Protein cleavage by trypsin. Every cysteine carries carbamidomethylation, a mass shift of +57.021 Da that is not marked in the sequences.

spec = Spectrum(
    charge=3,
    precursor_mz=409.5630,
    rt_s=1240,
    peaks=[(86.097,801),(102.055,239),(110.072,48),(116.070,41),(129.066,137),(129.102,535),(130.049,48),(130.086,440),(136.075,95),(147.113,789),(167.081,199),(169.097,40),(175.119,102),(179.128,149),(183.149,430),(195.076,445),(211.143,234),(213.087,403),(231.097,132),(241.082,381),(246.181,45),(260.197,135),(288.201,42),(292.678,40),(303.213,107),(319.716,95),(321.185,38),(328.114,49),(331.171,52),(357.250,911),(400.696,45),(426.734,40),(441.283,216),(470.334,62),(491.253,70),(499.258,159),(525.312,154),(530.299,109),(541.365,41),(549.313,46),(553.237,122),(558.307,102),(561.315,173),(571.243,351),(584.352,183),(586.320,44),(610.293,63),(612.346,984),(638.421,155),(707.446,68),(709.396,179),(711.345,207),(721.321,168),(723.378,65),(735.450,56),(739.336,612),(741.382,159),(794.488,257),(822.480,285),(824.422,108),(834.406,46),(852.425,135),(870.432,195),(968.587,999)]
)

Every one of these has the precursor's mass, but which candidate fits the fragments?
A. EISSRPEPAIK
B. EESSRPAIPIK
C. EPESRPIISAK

Answer B: EESSRPAIPIK.

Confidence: very high, 99%
Ion assignments: 86.097: imm. L/I, 102.055: a1, 129.102: y1-H2O, 130.086: y1-NH3, 147.113: y1, 169.097: PA internal, 179.128: y3^2, 183.149: IP-CO internal, 211.143: IP internal, 231.097: a2, 241.082: b2-H2O, 260.197: y2, 319.716: y6^2, 328.114: b3-H2O, 331.171: SSR internal, 357.250: y3, 441.283: y8^2, 470.334: y4, 541.365: y5, 549.313: y10^2, 571.243: b5-H2O, 638.421: y6, 739.336: b7-H2O, 852.425: b8-H2O, 870.432: b8, 968.587: y9